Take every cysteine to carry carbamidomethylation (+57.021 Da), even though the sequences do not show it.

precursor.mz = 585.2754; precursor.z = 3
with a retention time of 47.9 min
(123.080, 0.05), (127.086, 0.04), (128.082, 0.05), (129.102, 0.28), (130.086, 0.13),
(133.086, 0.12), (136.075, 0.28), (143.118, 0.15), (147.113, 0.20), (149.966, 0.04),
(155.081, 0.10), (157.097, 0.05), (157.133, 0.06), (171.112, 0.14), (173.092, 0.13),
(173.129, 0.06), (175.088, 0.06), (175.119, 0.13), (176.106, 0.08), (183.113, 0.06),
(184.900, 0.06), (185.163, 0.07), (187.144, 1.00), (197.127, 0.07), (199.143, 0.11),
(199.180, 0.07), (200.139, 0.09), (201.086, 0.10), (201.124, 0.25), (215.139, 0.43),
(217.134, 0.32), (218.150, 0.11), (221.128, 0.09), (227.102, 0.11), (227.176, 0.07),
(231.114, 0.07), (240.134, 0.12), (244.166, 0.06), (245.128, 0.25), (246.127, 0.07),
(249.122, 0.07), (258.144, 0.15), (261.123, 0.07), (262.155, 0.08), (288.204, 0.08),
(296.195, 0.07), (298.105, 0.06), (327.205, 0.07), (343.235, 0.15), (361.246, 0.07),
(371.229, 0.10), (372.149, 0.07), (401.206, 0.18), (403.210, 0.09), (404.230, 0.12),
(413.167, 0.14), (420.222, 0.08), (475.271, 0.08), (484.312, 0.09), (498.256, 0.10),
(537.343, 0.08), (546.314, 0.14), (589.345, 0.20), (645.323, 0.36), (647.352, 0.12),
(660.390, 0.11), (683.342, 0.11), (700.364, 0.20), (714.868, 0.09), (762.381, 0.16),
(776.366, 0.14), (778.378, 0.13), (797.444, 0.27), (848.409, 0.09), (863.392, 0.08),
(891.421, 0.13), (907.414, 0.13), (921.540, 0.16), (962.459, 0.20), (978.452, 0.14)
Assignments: 147.113: y(1), 218.150: y(2), 404.230: y(3), 475.271: y(4), 647.352: y(6), 762.381: y(7), 891.421: y(8), 962.459: y(9), 215.139: b(2), 401.206: b(4), 498.256: b(5), 645.323: b(6), 863.392: b(8), 129.102: y(1)-18, 130.086: y(1)-17, 200.139: y(2)-18, 201.124: y(2)-17, 197.127: b(2)-18, 187.144: a(2)
Putative peptide: TLADPFM[+15.9949]AEDTAAWAK
Confidence: very high
Also possible: none close
Modified residues: oxidation on M7; Calculated monoisotopic mass: 1752.8029 Da; Precursor mass error: +0.8 ppm; Matched intensity: 38%; Bond coverage: 12 of 15; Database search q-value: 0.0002; From protein: Oxidoreductase, NAD-binding domain protein (ANACAC_02141, B0MFP2); Taxon: Anaerostipes caccae; Measured neutral mass: 1752.804 Da

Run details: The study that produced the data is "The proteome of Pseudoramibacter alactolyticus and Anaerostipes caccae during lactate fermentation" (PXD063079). The study's record names Anaerostipes caccae and Pseudoramibacter alactolyticus. Mid-exponential cell pellets lysed by bead beating in deoxycholate/B-PER, TCA precipitation, reduction/alkylation, trypsin digestion, C18 tip cleanup; label-free nanoLC-MS/MS on Q Exactive, C18, positive mode, Top10 DDA. Conditions of this sample: material: cells; time: mid-exponential phase. Proteolysis: trypsin. How were the spectra acquired? On Q Exactive, using HCD.